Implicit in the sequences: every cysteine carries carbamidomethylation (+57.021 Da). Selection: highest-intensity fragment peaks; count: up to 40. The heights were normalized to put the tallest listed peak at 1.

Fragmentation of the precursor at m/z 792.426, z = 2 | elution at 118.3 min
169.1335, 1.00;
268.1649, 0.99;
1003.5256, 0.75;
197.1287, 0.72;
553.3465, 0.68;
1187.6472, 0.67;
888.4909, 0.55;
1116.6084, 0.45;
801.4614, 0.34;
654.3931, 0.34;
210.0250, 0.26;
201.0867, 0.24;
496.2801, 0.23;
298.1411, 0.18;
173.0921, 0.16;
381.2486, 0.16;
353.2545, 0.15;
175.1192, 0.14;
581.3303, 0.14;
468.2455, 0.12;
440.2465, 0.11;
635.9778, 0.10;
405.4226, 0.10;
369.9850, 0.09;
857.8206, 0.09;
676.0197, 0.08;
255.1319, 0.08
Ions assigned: 175.1192: y1, 553.3465: y5, 654.3931: y6, 801.4614: y7, 888.4909: y8, 1003.5256: y9, 1116.6084: y10, 1187.6472: y11, 201.0867: b2, 298.1411: b3, 468.2455: b5, 581.3303: b6, 173.0921: a2, 169.1335: int PV-CO, 197.1287: int PV, 268.1649: int PVA, 381.2486: int PVAL, 496.2801: int PVALD
Call: AEPVALDSFTPPLAR
Confidence: 99%
PTMs: none | Chemical formula: C72H114N18O22 | Calculated mass: 1582.8355 Da | Bond coverage: 10 of 14 | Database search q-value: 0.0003 | Protein's organism: Chlamydomonas reinhardtii | Measured neutral mass: 1582.837 Da | Order taken from the database: A1-E2, P11-A14

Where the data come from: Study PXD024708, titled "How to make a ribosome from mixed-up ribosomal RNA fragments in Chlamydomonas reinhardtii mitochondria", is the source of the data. The sample derives from Chlamydomonas reinhardtii. The digesting enzyme was trypsin. These spectra were measured on Q Exactive.